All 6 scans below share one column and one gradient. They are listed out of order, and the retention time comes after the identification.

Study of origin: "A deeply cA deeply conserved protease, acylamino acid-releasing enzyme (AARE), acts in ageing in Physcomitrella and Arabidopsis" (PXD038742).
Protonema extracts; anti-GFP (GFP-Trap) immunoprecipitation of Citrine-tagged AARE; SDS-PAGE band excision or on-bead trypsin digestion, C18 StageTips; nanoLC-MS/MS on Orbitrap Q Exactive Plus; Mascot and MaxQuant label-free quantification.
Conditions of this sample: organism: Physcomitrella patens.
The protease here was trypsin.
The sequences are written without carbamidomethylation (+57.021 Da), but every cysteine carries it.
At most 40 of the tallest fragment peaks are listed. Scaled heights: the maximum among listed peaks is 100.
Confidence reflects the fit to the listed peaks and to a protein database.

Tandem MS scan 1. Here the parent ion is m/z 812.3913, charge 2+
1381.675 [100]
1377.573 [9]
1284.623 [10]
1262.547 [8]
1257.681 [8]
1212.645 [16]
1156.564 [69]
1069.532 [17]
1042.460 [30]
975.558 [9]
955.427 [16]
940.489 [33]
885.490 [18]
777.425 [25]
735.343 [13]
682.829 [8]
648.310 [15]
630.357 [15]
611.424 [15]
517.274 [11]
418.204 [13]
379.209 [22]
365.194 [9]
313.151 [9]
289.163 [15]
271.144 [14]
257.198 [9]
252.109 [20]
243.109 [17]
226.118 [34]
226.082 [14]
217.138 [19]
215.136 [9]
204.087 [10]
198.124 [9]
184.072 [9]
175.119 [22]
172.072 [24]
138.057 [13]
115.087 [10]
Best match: NGAPQSEYFLVENR (very high)
Fragment assignments: y_1 at 175.119, y_2 at 289.163, y_3 at 418.204, y_4 at 517.274, y_5 at 630.357, y_6 at 777.425, y_7 at 940.489, y_8 at 1069.532, y_9 at 1156.564, y_10 at 1284.623, y_11 at 1381.675, b_2 at 172.072, b_3 at 243.109, y_11-17^2 at 682.829, b_3-17 at 226.082, internal PQ-28 at 198.124, internal PQ at 226.118, internal PQS at 313.151
Elution time: 37.0 minutes

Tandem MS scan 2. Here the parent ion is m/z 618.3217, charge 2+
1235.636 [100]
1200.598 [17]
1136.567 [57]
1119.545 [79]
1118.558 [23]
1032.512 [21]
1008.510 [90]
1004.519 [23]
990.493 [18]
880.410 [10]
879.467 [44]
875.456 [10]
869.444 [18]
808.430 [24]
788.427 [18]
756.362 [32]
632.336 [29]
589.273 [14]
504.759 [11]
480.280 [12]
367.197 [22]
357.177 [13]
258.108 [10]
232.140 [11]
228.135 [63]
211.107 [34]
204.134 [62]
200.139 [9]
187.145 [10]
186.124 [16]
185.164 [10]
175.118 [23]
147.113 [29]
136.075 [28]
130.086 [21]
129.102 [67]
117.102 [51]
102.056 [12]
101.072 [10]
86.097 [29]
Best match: VQEAGRDLYGK (very high)
Fragment assignments: y_1 at 147.113, y_2 at 204.134, y_3 at 367.197, y_4 at 480.280, y_7 at 808.430, y_8 at 879.467, y_9 at 1008.510, y_9^2 at 504.759, y_10 at 1136.567, b_2 at 228.135, b_3 at 357.177, b_7 at 756.362, b_8 at 869.444, b_9 at 1032.512, y_1-18 at 129.102, y_1-17 at 130.086, y_2-18 at 186.124, y_9-18 at 990.493, y_10-18 at 1118.558, y_10-17 at 1119.545, b_2-17 at 211.107, a_2 at 200.139, a_9 at 1004.519, prec at 1235.636, internal QE at 258.108, imm L/I at 86.097, imm Q at 101.072, imm E at 102.056, imm Y at 136.075
Elution time: 26.4 minutes

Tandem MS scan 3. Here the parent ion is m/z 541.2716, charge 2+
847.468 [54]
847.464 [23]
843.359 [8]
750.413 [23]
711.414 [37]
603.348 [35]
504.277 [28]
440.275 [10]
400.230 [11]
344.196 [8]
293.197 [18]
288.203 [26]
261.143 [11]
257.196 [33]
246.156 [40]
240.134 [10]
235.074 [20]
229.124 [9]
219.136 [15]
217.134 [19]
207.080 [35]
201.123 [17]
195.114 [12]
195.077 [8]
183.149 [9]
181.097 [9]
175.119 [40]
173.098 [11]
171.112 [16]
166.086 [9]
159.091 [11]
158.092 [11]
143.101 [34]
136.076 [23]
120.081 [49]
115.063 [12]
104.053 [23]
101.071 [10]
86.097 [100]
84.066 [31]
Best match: M(ox)SPFVSELR (very high)
Fragment assignments: y_1 at 175.119, y_2 at 288.203, y_4 at 504.277, y_5 at 603.348, y_6 at 750.413, y_7 at 847.468, b_2 at 235.074, y_1-17 at 158.092, a_2 at 207.080, internal PFV at 344.196, imm L/I at 86.097, imm M at 104.053, imm F at 120.081
Elution time: 35.4 minutes

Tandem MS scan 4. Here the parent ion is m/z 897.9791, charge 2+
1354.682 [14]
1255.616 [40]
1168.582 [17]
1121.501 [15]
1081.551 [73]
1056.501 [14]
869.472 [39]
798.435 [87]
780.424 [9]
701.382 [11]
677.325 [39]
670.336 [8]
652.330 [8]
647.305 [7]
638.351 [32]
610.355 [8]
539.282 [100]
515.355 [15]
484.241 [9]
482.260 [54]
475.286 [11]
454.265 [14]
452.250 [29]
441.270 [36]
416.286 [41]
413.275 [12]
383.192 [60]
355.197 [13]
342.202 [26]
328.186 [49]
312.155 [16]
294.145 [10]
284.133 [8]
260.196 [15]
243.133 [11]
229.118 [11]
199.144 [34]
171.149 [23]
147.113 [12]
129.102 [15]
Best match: VVELVSSPDAPPESIQK (very high)
Fragment assignments: y_1 at 147.113, y_4 at 475.286, y_6 at 701.382, y_7 at 798.435, y_8 at 869.472, y_10 at 1081.551, y_11 at 1168.582, y_12 at 1255.616, y_13 at 1354.682, b_2 at 199.144, b_3 at 328.186, b_4 at 441.270, y_1-18 at 129.102, y_7-18 at 780.424, y_9-17^2 at 484.241, a_2 at 171.149, a_4 at 413.275, internal VE at 229.118, internal EL at 243.133, internal VEL at 342.202, internal PPESIQ at 652.330
Elution time: 35.9 minutes

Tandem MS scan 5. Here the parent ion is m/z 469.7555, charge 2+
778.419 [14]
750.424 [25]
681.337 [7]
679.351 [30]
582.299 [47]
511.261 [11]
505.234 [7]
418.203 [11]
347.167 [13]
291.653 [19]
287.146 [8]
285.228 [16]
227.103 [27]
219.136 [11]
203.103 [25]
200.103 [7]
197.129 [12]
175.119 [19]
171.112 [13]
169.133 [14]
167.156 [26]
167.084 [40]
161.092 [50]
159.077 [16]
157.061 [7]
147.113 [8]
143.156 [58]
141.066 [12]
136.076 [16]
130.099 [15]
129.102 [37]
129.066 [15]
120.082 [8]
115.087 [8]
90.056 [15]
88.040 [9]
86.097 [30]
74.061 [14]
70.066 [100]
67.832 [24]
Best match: RPQEAPVAA (very high)
Fragment assignments: y_1 at 90.056, y_2 at 161.092, b_4 at 511.261, b_5 at 582.299, b_5^2 at 291.653, b_6 at 679.351, b_7 at 778.419, a_7 at 750.424, imm P at 70.066
Elution time: 25.7 minutes

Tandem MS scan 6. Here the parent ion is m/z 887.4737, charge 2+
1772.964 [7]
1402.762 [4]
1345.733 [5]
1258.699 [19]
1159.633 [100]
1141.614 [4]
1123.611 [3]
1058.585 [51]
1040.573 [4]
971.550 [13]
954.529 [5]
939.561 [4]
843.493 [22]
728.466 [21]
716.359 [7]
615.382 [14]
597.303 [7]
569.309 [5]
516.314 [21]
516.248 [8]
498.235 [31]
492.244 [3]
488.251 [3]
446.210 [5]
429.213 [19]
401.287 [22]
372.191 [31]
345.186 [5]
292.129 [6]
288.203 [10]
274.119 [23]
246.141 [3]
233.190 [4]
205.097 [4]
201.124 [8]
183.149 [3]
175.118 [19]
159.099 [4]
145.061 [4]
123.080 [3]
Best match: (pyro)-QIFGSVTSQDIVDIIR (very high)
Fragment assignments: y_1 at 175.118, y_2 at 288.203, y_3 at 401.287, y_4 at 516.314, y_5 at 615.382, y_6 at 728.466, y_7 at 843.493, y_8 at 971.550, y_9 at 1058.585, y_10 at 1159.633, y_11 at 1258.699, y_12 at 1345.733, y_13 at 1402.762, b_3 at 372.191, b_4 at 429.213, b_5 at 516.248, b_7 at 716.359, y_8-17 at 954.529, y_9-18 at 1040.573, y_10-18 at 1141.614, b_5-18 at 498.235, b_6-18 at 597.303, a_5 at 488.251, internal GS at 145.061, internal VT at 201.124, internal FG at 205.097, internal FGS-18 at 274.119, internal FGS at 292.129
Elution time: 45.9 minutes